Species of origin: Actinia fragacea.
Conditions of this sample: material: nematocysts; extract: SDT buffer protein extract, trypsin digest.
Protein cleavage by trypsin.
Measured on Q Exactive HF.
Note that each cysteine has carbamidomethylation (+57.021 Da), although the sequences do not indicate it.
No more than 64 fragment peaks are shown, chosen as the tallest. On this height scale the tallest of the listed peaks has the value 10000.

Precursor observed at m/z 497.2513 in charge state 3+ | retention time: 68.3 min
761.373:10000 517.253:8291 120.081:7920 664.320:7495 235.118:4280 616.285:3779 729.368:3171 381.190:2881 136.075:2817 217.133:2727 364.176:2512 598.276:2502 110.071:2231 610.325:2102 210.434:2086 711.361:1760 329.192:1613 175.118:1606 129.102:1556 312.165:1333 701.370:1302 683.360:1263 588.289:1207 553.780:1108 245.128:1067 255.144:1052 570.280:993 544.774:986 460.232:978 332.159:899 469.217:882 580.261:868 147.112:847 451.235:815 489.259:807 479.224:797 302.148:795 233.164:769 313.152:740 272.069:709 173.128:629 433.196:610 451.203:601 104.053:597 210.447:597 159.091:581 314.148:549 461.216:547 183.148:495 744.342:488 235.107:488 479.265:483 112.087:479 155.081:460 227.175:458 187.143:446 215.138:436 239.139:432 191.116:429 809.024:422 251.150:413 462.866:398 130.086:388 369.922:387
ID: HPFSFLPFGMGPR, 99%
Precursor error: -1.0 ppm
Matched intensity: 74%
Bonds covered: 9 of 12
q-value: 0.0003
Measured neutral mass: 1488.732 Da
Annotation:
175.118	y1
329.192	y3
460.232	y4
517.253	y5
664.320	y6
761.373	y7
381.190	y7^2+
235.118	b2
469.217	b4
616.285	b5
729.368	b6
255.144	y2-NH3
312.165	y3-NH3
744.342	y7-NH3
364.176	b3-H2O
451.203	b4-H2O
598.276	b5-H2O
711.361	b6-H2O
588.289	a5
701.370	a6
155.081	internal-GP
217.133	internal-PF-CO
235.107	internal-FS
245.128	internal-PF
302.148	internal-PFG
314.148	internal-PFS-H2O
332.159	internal-PFS
479.224	internal-PFSF
104.053	immonium M
110.071	immonium H
112.087	immonium R-NH3
120.081	immonium F